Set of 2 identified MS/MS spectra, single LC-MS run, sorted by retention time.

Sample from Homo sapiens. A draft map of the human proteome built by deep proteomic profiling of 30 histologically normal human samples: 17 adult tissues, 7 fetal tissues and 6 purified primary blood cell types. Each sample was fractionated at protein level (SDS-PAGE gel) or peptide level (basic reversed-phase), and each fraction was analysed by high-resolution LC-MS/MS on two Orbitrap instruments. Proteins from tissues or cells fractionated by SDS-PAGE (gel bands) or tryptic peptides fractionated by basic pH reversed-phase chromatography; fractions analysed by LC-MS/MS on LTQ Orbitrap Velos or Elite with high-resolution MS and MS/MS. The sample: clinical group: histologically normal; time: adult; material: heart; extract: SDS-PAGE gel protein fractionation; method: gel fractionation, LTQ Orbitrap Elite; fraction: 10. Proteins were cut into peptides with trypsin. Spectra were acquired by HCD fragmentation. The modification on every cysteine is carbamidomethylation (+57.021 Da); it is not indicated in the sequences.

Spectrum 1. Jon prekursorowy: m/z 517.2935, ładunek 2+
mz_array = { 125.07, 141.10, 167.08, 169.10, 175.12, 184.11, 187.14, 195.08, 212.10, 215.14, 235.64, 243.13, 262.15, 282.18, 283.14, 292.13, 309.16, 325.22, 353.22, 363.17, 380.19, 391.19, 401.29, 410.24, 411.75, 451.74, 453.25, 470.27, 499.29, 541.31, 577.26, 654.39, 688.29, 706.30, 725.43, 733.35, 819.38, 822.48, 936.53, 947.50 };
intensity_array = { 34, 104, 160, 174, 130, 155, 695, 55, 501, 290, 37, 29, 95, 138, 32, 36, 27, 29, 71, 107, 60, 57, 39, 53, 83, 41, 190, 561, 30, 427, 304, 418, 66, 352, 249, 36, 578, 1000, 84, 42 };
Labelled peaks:
y8: 822.48
y4: 470.27
b2: 212.10
y5: 541.31
y6: 654.39
y7: 725.43
y4-NH3: 453.25
internal-PA: 169.10
a2: 184.11
internal-PAL: 282.18
y1: 175.12
b4-NH3: 363.17
internal-PA-CO: 141.10
y5-H2O++: 262.15
y9: 936.53
y8++: 411.75
internal-PALA: 353.22
b4: 380.19
b2-NH3: 195.08
b3-NH3: 292.13
internal-NPA: 283.14
b3: 309.16
Best candidate: PNPALAPPTR
How sure: near certain, 99%
Precursor error: +0.8 ppm | From protein: Carnitine O-palmitoyltransferase 1, muscle isoform (CPT1B, Q92523)

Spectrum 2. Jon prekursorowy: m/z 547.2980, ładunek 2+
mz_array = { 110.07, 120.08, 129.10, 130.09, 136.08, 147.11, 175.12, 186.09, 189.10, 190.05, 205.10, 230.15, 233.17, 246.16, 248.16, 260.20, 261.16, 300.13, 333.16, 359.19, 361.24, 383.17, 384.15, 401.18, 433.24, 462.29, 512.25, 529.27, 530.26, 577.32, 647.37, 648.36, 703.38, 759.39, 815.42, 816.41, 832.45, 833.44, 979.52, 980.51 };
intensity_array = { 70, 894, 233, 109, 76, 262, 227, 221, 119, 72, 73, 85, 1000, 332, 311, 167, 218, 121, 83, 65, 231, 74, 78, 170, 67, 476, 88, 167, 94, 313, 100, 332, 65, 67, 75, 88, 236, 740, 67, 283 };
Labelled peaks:
a2: 233.17
Imm-F: 120.08
y8: 833.44
y4: 462.29
y6: 648.36
y5: 577.32
y9: 980.51
y1: 147.11
y1-H2O: 129.10
y3: 361.24
internal-GQ: 186.09
b2: 261.16
y2: 260.20
y1-NH3: 130.09
y8-NH3: 816.41
internal-FGQ: 333.16
y8-H2O: 815.42
internal-FG: 205.10
y7-NH3: 759.39
Best candidate: IFGQAN(+0.98)TTLK
How sure: near certain, 99%
Precursor error: -0.1 ppm | From protein: Long-chain-fatty-acid--CoA ligase 1 (ACSL1, P33121)